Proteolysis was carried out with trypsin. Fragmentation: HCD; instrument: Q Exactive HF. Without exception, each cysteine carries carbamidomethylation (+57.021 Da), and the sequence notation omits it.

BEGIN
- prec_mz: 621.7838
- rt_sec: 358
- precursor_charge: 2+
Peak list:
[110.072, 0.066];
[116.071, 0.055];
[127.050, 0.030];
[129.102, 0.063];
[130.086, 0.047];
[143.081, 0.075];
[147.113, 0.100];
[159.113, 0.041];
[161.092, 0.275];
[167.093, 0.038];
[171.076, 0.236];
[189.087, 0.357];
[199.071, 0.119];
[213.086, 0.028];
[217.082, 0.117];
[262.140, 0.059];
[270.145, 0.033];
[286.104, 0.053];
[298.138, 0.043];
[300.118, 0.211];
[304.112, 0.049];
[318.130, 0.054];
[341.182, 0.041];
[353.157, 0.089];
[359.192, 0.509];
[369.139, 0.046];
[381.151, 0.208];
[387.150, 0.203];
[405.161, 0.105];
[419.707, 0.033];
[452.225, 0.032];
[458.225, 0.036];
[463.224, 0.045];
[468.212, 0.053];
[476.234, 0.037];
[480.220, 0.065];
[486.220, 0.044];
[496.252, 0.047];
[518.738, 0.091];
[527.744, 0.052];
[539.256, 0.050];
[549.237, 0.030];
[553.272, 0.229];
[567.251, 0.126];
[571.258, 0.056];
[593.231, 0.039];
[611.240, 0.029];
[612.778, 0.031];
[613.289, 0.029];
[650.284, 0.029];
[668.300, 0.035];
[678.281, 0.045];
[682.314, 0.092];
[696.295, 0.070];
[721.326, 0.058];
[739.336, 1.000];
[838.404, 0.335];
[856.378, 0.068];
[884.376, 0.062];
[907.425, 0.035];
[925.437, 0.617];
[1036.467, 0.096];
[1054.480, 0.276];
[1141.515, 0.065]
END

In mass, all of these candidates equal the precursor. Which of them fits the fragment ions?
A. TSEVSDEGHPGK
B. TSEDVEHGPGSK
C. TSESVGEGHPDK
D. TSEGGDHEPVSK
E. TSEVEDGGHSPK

C fits best.

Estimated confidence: 99%
Labelled peaks: y7 (739.336); y9 (925.437); y3 (359.192); b2 (189.087); y8 (838.404); y10 (1054.480); a2 (161.092); b2-H2O (171.076); y5 (553.272); b3-H2O (300.118); internal-GEGH (381.151); b4-H2O (387.150); internal-SE-H2O (199.071); internal-SE (217.082); b4 (405.161); y1 (147.113); y10-H2O (1036.467); y6 (682.314); y10-H2O²⁺ (518.738); a9 (856.378); immonium H (110.072); y11 (1141.515); y1-H2O (129.102); b9 (884.376); y2 (262.140); y7-H2O (721.326); y11²⁺ (571.258); b3 (318.130); internal-SES-H2O (286.104); y10²⁺ (527.744); internal-SES (304.112); y4 (496.252); y1-NH3 (130.086); y9²⁺ (463.224); b5-H2O (486.220); y3-H2O (341.182); y9-H2O (907.425); y8²⁺ (419.707); prec-H2O²⁺ (612.778); internal-PD (213.086)